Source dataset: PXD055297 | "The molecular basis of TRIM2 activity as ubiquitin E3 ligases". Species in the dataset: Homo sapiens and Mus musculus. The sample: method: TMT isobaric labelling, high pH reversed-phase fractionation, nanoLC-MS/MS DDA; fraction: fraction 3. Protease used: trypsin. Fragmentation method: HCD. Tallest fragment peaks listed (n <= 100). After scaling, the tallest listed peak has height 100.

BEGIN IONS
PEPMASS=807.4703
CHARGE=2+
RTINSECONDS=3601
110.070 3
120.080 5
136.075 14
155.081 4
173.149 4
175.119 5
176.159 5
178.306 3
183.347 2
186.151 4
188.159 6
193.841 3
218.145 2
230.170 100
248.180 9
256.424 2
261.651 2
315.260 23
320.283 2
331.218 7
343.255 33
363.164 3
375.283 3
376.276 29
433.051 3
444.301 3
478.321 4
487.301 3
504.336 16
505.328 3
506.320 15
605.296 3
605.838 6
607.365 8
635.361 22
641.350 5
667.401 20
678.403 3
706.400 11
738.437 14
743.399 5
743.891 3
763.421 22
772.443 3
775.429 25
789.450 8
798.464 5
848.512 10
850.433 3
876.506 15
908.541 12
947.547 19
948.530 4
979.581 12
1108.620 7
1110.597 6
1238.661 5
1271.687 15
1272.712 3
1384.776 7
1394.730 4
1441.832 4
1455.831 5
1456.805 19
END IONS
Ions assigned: 376.276 is y1+ +K[+229.1629], 504.336 is y2+ +Q, 667.401 is y3+ +Y, 738.437 is y4+ +A, 908.541 is y6+ +GL, 979.581 is y7+ +A, 1108.620 is y8+ +E, 1271.687 is y9+ +Y, 343.255 is b1+ +[+229.1629]-L, 506.320 is b2+ +Y, 635.361 is b3+ +E, 706.400 is b4+ +A, 763.421 is b5+ +G, 876.506 is b6+ +L, 947.547 is b7+ +A, 1110.597 is b8+ +Y, 1238.661 is b9+ +Q, 315.260 is a1+, 478.321 is a2+, 607.365 is a3+, 678.403 is a4+, 848.512 is a6+, 798.464 is p-H2O++, 136.075 is Y immonium, 230.170 is cleaved tag
Sequences that fit: {"[+229.1629]-LYEAGLAYQK[+229.1629]": "confident, 99%"}
Modified residues: a TMT 6/10/11-plex tag on the N-terminus and a TMT 6/10/11-plex tag on K10 | Chemical formula: C70[13C]8H122N14[15N]2O20 | Monoisotopic mass: 1612.9230 Da | Precursor mass error: +1.9 ppm | Matched intensity: 69% | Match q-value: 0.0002 | Neutral mass: 1612.926 Da | Order not fixed by the main ion series: none